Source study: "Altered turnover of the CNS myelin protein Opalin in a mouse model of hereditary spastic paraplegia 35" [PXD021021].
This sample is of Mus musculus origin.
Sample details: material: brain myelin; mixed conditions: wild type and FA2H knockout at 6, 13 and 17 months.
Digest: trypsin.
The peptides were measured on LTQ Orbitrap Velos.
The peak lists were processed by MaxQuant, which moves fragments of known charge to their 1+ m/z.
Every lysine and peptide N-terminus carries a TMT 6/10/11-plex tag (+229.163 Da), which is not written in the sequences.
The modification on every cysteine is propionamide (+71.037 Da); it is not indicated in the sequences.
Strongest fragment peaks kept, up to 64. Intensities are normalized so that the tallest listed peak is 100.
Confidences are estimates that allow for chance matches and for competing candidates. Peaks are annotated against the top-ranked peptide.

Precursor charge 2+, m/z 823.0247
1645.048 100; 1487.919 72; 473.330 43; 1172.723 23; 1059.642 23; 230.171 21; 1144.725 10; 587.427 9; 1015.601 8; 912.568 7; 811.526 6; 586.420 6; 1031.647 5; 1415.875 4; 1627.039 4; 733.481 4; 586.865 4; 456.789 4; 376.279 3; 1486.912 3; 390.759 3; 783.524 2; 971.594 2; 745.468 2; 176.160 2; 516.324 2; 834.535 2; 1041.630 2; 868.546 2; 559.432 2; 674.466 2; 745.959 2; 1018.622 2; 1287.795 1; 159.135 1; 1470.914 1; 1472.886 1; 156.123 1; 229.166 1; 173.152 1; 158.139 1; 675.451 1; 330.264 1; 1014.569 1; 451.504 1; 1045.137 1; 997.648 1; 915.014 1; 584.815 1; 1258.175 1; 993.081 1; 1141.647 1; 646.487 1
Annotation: 376.279 y1 +K, 473.330 y2 +P, 586.420 y3 +L, 733.481 y4 +F, 834.535 y5 +T, 971.594 y6 +H, 587.427 b1 +K, 674.466 b2 +S, 811.526 b3 +H, 912.568 b4 +T, 456.789 b4++, 1059.642 b5 +F, 1172.723 b6 +L, 586.865 b6++, 1041.630 b5-H2O, 559.432 a1, 783.524 a3, 1031.647 a5, 1144.725 a6, 1645.048 parent, 230.171 tag ion
Assignment: KSHTFLPK, 99%
Elemental formula: C69[13C]12H132N15[15N]3O17
Precursor error: +1.0 ppm
Intensity explained: 68%
Source protein: 2',3'-cyclic-nucleotide 3'-phosphodiesterase (Cnp, P16330)
Residues: 8-15